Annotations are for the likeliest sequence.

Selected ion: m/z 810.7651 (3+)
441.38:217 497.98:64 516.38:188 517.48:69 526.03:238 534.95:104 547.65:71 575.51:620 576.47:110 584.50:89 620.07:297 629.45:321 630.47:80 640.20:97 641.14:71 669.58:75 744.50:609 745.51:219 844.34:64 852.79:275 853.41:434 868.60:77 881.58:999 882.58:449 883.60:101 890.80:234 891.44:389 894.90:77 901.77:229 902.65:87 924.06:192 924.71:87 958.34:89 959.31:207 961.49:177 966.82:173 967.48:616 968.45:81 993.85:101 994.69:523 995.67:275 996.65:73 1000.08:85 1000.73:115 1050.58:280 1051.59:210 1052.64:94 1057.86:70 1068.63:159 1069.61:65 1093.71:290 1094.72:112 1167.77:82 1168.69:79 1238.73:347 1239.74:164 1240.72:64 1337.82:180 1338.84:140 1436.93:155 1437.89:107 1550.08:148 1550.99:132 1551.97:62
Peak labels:
516.38 y5
629.45 y6 +I
744.50 y7 +D
881.58 y8 +H
441.38 y8++
994.69 y9 +L
497.98 y9++
1093.71 y10 +V
547.65 y10++
868.60 b7
967.48 b8 +V
1068.63 b9 +T
534.95 b9++
1167.77 b10 +V
584.50 b10++
1238.73 b11 +A
620.07 b11++
1337.82 b12 +V
669.58 b12++
1436.93 b13 +V
844.34 b15++ +LH
901.77 b16++ +D
958.34 b17++ +I
993.85 b18++ +A
1057.86 b19++ +Q
1050.58 b9-H2O
517.48 y5 isotope
630.47 y6 isotope
745.51 y7 isotope
882.58 y8 isotope
968.45 b8 isotope
995.67 y9 isotope
1069.61 b9 isotope
1094.72 y10 isotope
1239.74 b11 isotope
1338.84 b12 isotope
1437.89 b13 isotope
Plausible peptides:
  [-17.0265]-QLNEERDVTVAVVLHDIAQAAR | secure
Chemical formula: C104H172N32O35
Error: +3.0 ppm
Intensity explained: 63%
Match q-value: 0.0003
Measured neutral mass: 2429.273 Da
Residues whose order the peaks leave open: Q1-D7, A20-R22

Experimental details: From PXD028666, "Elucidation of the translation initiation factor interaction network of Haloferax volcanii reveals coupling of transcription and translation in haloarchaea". Sample species: Haloferax volcanii. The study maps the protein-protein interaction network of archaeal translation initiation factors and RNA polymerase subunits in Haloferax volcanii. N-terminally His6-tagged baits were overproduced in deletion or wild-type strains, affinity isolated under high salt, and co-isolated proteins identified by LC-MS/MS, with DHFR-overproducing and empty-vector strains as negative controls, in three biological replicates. Nickel-chelating Sepharose affinity eluates dialyzed, trypsin digested, C18 desalted; nanoLC on 50 cm C18 column, Orbitrap Velos Pro, data-dependent CID or HCD MS/MS; Proteome Discoverer SEQUEST search. Sample details: material: cytoplasmic extract, nickel affinity eluate; extract: His6-tag co-affinity isolation, tryptic digest. Digested with trypsin. MS instrument: LTQ Orbitrap Velos | fragmentation: CID. Fragment masses are of low resolution, good to about 0.5 m/z.